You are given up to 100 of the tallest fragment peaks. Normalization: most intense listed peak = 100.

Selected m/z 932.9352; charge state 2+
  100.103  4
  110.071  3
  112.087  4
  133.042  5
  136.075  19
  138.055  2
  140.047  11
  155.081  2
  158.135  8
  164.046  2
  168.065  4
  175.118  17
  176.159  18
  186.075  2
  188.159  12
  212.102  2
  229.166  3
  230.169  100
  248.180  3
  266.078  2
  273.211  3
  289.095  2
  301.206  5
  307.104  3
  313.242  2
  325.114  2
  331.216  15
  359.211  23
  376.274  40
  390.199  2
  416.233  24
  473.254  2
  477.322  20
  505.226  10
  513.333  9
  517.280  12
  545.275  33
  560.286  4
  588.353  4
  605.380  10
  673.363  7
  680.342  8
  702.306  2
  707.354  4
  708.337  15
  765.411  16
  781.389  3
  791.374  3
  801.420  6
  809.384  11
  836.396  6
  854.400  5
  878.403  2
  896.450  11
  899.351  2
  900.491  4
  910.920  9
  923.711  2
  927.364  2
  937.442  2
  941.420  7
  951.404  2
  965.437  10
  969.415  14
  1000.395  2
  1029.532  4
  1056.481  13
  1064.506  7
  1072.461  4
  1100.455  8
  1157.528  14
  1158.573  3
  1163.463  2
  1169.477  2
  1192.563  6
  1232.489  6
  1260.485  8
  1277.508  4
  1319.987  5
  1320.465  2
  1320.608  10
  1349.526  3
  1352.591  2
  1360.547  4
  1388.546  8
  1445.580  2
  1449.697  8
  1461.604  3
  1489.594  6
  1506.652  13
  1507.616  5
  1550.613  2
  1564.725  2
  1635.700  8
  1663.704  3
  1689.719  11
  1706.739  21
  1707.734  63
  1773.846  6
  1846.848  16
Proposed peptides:
* [TMT6plex]-EGEYTC[Carbamidomethyl]MC[Carbamidomethyl]QTK[TMT6plex] | firm
Mods: a TMT 6/10/11-plex tag on the N-terminus, carbamidomethylation on C6, carbamidomethylation on C8 and a TMT 6/10/11-plex tag on K11; Backbone bonds with an ion: 10 of 10; Protein match: Kazal-like domain-containing protein (NEMVEDRAFT_v1g205537, A7S1Y8); Observed mass: 1863.856 Da
Assignments:
m/z 133.04: imm(C(cam))
m/z 136.08: imm(Y)
m/z 230.17: cleaved tag
m/z 331.22: a1+
m/z 359.21: b1+
m/z 376.27: y1+
m/z 416.23: b2+
m/z 477.32: y2+
m/z 517.28: a3+
m/z 545.28: b3+
m/z 588.35: y3-NH3+
m/z 605.38: y3+
m/z 680.34: a4+
m/z 708.34: b4+
m/z 765.41: y4+
m/z 781.39: a5+
m/z 791.37: b5-H2O+
m/z 809.38: b5+
m/z 896.45: y5+
m/z 941.42: a6+
m/z 951.40: b6-H2O+
m/z 969.42: b6+
m/z 1056.48: y6+
m/z 1072.46: a7+
m/z 1100.46: b7+
m/z 1157.53: y7+
m/z 1232.49: a8+
m/z 1260.49: b8+
m/z 1360.55: a9+
m/z 1388.55: b9+
m/z 1461.60: a10+
m/z 1489.59: b10+
m/z 1506.65: y10+

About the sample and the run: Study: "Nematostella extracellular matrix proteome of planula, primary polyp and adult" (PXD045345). Taxon: Nematostella vectensis. The digest was prepared with trypsin. Measured on Q Exactive.